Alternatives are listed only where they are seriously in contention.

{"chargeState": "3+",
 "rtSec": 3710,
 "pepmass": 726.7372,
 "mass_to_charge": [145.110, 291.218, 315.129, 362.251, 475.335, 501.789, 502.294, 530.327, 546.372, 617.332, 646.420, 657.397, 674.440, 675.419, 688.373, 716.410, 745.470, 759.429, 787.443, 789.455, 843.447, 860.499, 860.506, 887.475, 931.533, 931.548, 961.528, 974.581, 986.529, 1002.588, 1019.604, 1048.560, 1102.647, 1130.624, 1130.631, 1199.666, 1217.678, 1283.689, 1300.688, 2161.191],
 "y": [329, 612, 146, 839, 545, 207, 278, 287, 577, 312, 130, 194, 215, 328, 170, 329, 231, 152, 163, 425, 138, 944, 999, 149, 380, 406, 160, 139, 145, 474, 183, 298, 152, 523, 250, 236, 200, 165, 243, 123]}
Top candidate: [iTRAQ4plex]-VSAK[iTRAQ4plex]ADAAQSTANEALAK[iTRAQ4plex]
Chance of being right: 0.99
Lower-ranked matches: none close
Monoisotopic mass: 2177.2017 Da
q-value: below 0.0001
Residues the ladder does not order: V1-K4
Annotated peaks:
291.22  y1 +K[iTRAQ4plex]
362.25  y2 +A
475.34  y3 +L
546.37  y4 +A
675.42  y5 +E
789.46  y6 +N
860.50  y7 +A
961.53  y8 +T
1048.56  y9 +S
674.44  b4
745.47  b5 +A
860.51  b6 +D
931.55  b7 +A
1002.59  b8 +A
501.79  b8²⁺
1130.63  b9 +Q
1217.68  b10 +S
657.40  y5-H2O
1199.67  b10-H2O
1300.69  b11-H2O
843.45  b15-H2O²⁺
974.58  a8
1102.65  a9
315.13  ANE internal
145.11  intact tag

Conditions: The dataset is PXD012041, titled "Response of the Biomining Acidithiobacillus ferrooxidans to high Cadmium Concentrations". The sample is from Acidithiobacillus ferrooxidans ATCC 53993. Experimental condition: strain: ATCC 53993; material: cells; itraq mix: control (114), adapted to 100 mM CdSO4 (115), 60 min shock in 75 mM CdSO4 (116). The peptides result from digestion with trypsin. Note that the instrument was TripleTOF 5600.